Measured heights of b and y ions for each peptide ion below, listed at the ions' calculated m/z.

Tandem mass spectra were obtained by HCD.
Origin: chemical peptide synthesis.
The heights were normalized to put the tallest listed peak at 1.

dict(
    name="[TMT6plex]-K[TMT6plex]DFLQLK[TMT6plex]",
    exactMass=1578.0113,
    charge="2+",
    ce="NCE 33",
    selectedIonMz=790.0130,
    moz=np.array([376.2757,489.3598,545.8367,587.4281,617.4184,702.4550,849.5234,877.5709,962.6075,992.5978,1090.6661,1203.7501]),
    int=np.array([0.83,0.33,0.33,0.33,0.33,1.00,0.17,0.67,0.17,0.33,0.33,0.17]),
    ann=["y1","y2","b5^2","b1","y3","b2","b3","y5","b4","y6","b5","b6"]
)

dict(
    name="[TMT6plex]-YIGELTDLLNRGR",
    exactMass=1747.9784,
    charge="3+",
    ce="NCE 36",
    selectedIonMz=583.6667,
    moz=np.array([175.1190,194.6244,232.1404,251.6459,308.1879,364.7299,393.2336,422.2434,472.7672,502.2845,506.3176,529.3093,563.3391,622.3413,678.8834,692.3817,728.4526,759.4299,787.9406,805.4657,843.4796,906.5134,1021.5403,1134.6244]),
    int=np.array([0.13,0.02,0.06,0.02,0.04,1.00,0.14,0.04,0.05,0.07,0.10,0.19,0.14,0.09,0.14,0.54,0.07,0.03,0.08,0.14,0.03,0.03,0.40,0.04]),
    ann=["y1","y3^2","y2","y4^2","y5^2","y6^2","b1","y7^2","y8^2","y4","b2","y9^2","b3","y11^2","y12^2","b4","y6","b11^2","b12^2","b5","y7","b6","b7","b8"]
)

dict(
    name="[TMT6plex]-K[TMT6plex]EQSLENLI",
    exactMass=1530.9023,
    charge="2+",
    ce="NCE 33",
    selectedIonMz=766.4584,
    moz=np.array([245.1860,466.2843,522.8263,587.3476,644.3691,700.9111,716.4707,844.5293,931.5613,1044.6454,1173.6880,1287.7308]),
    int=np.array([0.03,0.08,0.11,0.34,1.00,0.45,0.02,0.01,0.01,0.02,0.03,0.01]),
    ann=["y2","b4^2","b5^2","b6^2","b7^2","b8^2","b2","b3","b4","b5","b6","b7"]
)

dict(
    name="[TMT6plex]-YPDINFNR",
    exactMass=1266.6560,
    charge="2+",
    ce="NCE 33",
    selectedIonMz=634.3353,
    moz=np.array([175.1190,289.1619,393.2336,436.2303,438.2221,550.2732,605.3132,663.3573,718.3973,778.3842,832.4402,875.4370,979.5087]),
    int=np.array([0.22,0.03,1.00,0.03,0.03,0.09,0.97,0.99,0.10,0.04,0.18,0.86,0.06]),
    ann=["y1","y2","b1","y3","y7^2","y4","b3","y5","b4","y6","b5","y7","b6"]
)

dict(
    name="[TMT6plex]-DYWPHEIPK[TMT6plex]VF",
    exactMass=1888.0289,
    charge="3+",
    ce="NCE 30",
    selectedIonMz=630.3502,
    moz=np.array([345.1971,360.2363,464.7294,508.2605,529.2507,585.7927,598.3555,622.4125,694.3398,719.4653,772.9268,791.3926,832.5494,961.5920,1098.6509]),
    int=np.array([0.04,0.04,0.36,0.04,1.00,0.31,0.04,0.03,0.19,0.67,0.02,0.02,0.14,0.09,0.03]),
    ann=["b1","y4^2","b5^2","b2","b6^2","b7^2","y8^2","y3","b3","y4","y10^2","b4","y5","y6","y7"]
)